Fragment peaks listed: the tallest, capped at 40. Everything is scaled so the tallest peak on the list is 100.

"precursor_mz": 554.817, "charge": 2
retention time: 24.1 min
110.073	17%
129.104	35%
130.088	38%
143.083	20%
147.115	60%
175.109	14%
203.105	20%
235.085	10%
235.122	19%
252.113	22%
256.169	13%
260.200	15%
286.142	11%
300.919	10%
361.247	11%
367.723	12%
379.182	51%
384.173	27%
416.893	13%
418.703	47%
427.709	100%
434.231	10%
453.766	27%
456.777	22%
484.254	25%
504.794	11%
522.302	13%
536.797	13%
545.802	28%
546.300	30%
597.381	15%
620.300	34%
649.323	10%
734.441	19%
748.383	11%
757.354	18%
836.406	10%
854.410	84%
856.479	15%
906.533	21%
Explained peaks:
y1 147.115
y1-NH3 130.088
y1-H2O 129.104
precursor-NH3^2 546.300
y8^2 453.766
y8 906.533
b2 203.105
y6 734.441
H immonium 110.073
y5 597.381
y2 260.200
a2 175.109
y6^2 367.723
b7 748.383
b3-H2O 286.142
y3 361.247
Top hit: TTTAHHVTIK
Chance of being right: 99%
Runners-up: none found
Chemical formula: C48H81N15O15
Theoretical neutral mass: 1107.6037 Da
Explained intensity: 36%
Precursor neutral mass: 1107.619 Da
Termini: one end was not made by the enzyme
Residues whose order the peaks leave open: T3-A4, H6-V7

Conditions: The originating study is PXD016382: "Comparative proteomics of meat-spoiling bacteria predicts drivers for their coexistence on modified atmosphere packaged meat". Protein cleavage by trypsin. These are HCD spectra acquired on Q Exactive HF-X.